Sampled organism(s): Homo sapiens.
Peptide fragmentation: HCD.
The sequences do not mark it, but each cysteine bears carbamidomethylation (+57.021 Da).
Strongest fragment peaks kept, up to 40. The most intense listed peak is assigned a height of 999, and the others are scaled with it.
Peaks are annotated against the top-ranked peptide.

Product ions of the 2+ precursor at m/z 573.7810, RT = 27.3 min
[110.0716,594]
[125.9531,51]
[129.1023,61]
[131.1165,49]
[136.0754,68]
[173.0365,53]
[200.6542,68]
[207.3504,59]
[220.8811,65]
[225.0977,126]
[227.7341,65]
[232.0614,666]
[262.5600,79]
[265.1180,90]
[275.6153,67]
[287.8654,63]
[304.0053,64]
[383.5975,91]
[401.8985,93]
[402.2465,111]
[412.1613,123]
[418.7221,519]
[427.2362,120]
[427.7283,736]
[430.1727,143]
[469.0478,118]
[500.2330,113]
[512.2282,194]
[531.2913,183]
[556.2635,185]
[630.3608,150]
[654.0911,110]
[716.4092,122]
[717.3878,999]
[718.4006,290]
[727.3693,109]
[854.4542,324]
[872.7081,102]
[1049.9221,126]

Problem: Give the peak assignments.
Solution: 110.0716 is Imm-H, 136.0754 is Imm-Y, 225.0977 is int(HS), 265.1180 is a2, 402.2465 is y3, 412.1613 is b3-H2O, 418.7221 is y7-H2O(2+), 427.7283 is y7(2+), 430.1727 is b3, 531.2913 is y4, 630.3608 is y5, 717.3878 is y6, 854.4542 is y7

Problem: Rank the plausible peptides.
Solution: YEHSVQ[+0.9840]INR - high

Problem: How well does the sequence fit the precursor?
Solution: We calculate m/z 573.7805, so the error is +0.8 ppm.